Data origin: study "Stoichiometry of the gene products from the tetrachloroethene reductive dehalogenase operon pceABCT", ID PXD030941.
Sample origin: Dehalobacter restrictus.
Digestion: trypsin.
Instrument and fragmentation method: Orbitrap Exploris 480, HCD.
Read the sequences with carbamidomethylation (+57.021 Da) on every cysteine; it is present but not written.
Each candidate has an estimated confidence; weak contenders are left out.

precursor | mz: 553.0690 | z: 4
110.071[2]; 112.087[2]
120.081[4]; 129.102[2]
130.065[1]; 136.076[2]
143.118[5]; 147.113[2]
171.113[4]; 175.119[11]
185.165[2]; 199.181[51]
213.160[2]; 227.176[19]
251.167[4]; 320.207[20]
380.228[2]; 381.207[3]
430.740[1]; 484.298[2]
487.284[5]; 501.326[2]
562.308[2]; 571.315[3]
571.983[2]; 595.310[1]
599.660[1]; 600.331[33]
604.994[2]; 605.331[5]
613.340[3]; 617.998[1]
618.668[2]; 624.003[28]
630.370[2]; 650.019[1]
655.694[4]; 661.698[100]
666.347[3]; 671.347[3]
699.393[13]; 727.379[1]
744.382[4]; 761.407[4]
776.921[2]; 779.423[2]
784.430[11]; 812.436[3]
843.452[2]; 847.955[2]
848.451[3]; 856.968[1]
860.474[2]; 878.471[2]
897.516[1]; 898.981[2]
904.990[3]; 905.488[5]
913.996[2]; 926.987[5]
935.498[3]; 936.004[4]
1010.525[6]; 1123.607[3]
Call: IILGTAAVRDPELVMEAVRR
Conf.: 99%
Alternative assignments: none
Modified residues: none
Elemental formula: C96H169N29O28S
Backbone bonds with an ion: 12 of 19
From protein: 1-(5-phosphoribosyl)-5-[(5-phosphoribosylamino)methylideneamino] imidazole-4-carboxamide isomerase (hisA, A0A857DKV2)
Protein's organism: Dehalobacter restrictus
Residues the ladder does not order: A6-D10, P11-E12, A17-R19
Annotated peaks: y18+++ 661.698 | a2 199.181 | y10++ 600.331 | y17+++ 624.003 | b2 227.176 | y19+++ 699.393 | y1 175.119 | y16+++ M+1 605.331 | y8++ 487.284 | y17-NH3++ 926.987 | LG-CO internal 143.118 | y6 761.407 | y6-NH3 744.382 | y17++ M+1 936.004 | y4++ 251.167 | LG internal 171.113 | y15+++ 571.315 | y17++ 935.498 | y15-NH3++ M+1 848.451 | y14-NH3++ 812.436 | y5-NH3 613.340 | y6++ 381.207 | y16+++ 604.994 | y5 630.370 | LV internal 213.160 | y4 501.326 | y15-NH3++ 847.955 | imm(R-NH3) 112.087 | y13-NH3++ 776.921 | y4-NH3 484.298 | y7 860.474 | LV-CO internal 185.165 | y7-NH3 843.452 | y7++ 430.740 | y12-NH3++ 727.379